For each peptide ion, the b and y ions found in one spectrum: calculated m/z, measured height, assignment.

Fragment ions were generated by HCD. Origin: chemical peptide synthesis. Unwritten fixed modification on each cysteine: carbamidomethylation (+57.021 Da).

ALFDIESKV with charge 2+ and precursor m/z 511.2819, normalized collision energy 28
118.086 4 y1
185.128 40 b2
246.181 13 y2
288.174 1 y5++
332.197 4 b3
333.213 16 y3
419.221 13 y7++
447.224 6 b4
462.256 15 y4
475.763 3 y8++
560.308 2 b5
575.340 24 y5
689.350 2 b6
690.367 41 y6
776.383 1 b7
837.435 100 y7
950.519 4 y8

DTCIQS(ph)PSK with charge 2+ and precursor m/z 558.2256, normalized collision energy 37
147.113 21 y1
217.082 33 b2
234.145 19 y2
331.198 100 y3
377.113 30 b3
450.188 4 y7++
498.196 26 y4
626.255 10 y5
739.339 40 y6
899.369 16 y7

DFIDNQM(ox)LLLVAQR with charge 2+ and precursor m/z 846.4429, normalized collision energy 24
175.119 9 y1
263.103 36 b2
303.178 16 y2
374.215 100 y3
376.187 9 b3
473.283 48 y4
491.214 5 b4
544.318 2 y9++
586.367 41 y5
601.340 4 y10++
605.257 4 b5
658.853 3 y11++
699.451 22 y6
715.395 11 y12++
733.315 5 b6
812.535 17 y7
880.351 4 b7
959.571 16 y8
993.435 4 b8
1087.629 8 y9
1106.519 7 b9
1201.672 7 y10
1219.603 6 b10
1316.699 21 y11
1318.671 5 b11
1429.783 2 y12

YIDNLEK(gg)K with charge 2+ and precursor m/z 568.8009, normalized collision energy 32
147.113 6 y1
277.155 21 b2
389.251 50 y2
392.182 9 b3
487.269 2 y7++
506.225 4 b4
518.293 23 y3
619.309 2 b5
631.377 15 y4
745.420 22 y5
860.447 100 y6
973.531 12 y7

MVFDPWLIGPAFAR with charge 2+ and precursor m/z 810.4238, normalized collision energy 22
175.119 3 y1
231.116 39 b2
246.156 5 y2
378.185 8 b3
393.224 2 y3
493.212 39 b4
561.314 20 y5
564.322 52 y10++
590.264 4 b5
618.336 100 y6
621.835 11 y11++
695.369 14 y12++
731.420 46 y7
744.904 2 y13++
776.344 9 b6
844.504 18 y8
889.428 29 b7
1002.512 42 b8
1030.583 8 y9
1059.533 7 b9
1127.636 75 y10
1242.663 19 y11
1389.731 23 y12

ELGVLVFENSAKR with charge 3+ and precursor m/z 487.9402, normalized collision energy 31
175.119 10 y1
243.134 6 b2
288.167 4 y5++
300.155 4 b3
352.688 6 y6++
374.251 4 y3
426.222 68 y7++
461.283 9 y4
475.756 44 y8++
532.298 44 y9++
575.326 35 y5
581.833 2 y10++
610.343 14 y11++
704.369 46 y6
851.437 100 y7
950.505 20 y8
1063.589 6 y9

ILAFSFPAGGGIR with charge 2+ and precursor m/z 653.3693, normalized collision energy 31
175.119 10 y1
227.175 64 b2
288.203 2 y2
298.213 29 b3
314.182 7 y7++
387.716 3 y8++
445.281 2 b4
459.267 4 y5
530.305 4 y6
532.313 3 b5
627.357 100 y7
774.426 28 y8
776.434 3 b7
861.458 54 y9
1008.526 35 y10
1079.563 56 y11
1192.647 5 y12

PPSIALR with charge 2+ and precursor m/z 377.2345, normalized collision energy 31
175.119 11 y1
195.113 3 b2
282.145 1 b3
288.203 2 y2
328.708 43 y6++
359.240 9 y3
466.266 2 b5
472.324 15 y4
559.356 50 y5
656.409 100 y6

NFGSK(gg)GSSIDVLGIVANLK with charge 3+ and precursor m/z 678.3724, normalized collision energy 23
147.113 3 y1
260.197 2 y2
262.119 10 b2
319.140 2 b3
374.240 7 y3
406.172 2 b4
414.271 7 y8++
445.277 11 y4
463.805 2 y9++
496.743 2 b9++
521.319 1 y10++
544.345 20 y5
554.257 20 b10++
603.791 37 b11++
648.310 2 b5
657.429 14 y6
660.333 21 b12++
688.844 13 b13++
714.451 100 y7
745.386 7 b14++
792.363 1 b7
794.920 6 b15++
814.473 2 y15++
827.535 29 y8
830.439 3 b16++
879.396 2 b8
886.499 17 y17++
926.603 4 y9
960.033 1 y18++
992.480 3 b9
1041.630 6 y10
1107.506 8 b10
1206.575 10 b11
1376.680 1 b13

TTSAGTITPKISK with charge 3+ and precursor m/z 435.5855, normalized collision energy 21
147.113 1 y1
203.103 22 b2
234.145 2 y2
286.692 1 y5++
337.216 1 y6++
444.282 2 y8++
472.792 17 y9++
508.311 13 y10++
551.827 100 y11++
572.377 9 y5
602.351 14 y12++
673.424 9 y6
786.508 5 y7
944.578 3 y9

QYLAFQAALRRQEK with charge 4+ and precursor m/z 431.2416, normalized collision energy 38
147.113 39 y1
292.129 14 b2
405.213 13 b3
415.254 4 y6++
450.772 13 y7++
476.250 5 b4
486.291 100 y8++
550.320 58 y9++
560.315 22 y4
623.319 2 b5
623.854 34 y10++
659.373 28 y11++
659.873 20 b11++
715.915 3 y12++
716.416 6 y5

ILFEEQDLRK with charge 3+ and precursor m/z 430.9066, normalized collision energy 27
147.113 2 y1
208.653 1 y3++
227.175 14 b2
303.214 3 y2
394.717 8 y6++
416.298 9 y3
459.238 15 y7++
531.325 6 y4
532.772 100 y8++
589.314 39 y9++
659.383 7 y5
788.426 14 y6
917.469 8 y7

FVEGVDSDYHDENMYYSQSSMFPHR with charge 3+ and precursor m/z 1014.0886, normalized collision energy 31
175.119 40 y1
247.144 61 b2
312.178 8 y2
376.187 13 b3
409.231 100 y3
433.208 17 b4
532.277 5 b5
538.751 5 y9++
556.299 33 y4
620.282 2 y10++
687.340 16 y5
701.814 3 y11++
754.302 12 b13++
774.372 38 y6
861.404 65 y7
989.462 28 y8
1076.494 82 y9
1096.452 13 y17++
1149.485 4 b10
1153.965 4 y18++
1197.481 9 y19++
1239.557 64 y10
1254.995 12 y20++
1264.512 6 b11
1304.529 4 y21++
1333.040 11 y22++
1393.554 7 b12
1397.561 14 y23++
1402.621 23 y11
1507.597 9 b13
1533.661 8 y12
1638.638 6 b14
1647.704 7 y13
1776.747 6 y14
1801.701 6 b15
1891.774 8 y15

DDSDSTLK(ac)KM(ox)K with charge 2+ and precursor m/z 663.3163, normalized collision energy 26
147.113 6 y1
231.061 20 b2
294.148 14 y2
318.093 7 b3
422.243 18 y3
433.120 17 b4
447.260 45 y7++
504.773 16 y8++
520.152 7 b5
548.289 100 y9++
592.349 20 y4
605.803 49 y10++
705.433 12 y5
734.284 6 b7
806.480 12 y6
893.512 19 y7
904.389 7 b8
1008.539 8 y8
1095.571 7 y9
1179.520 5 b10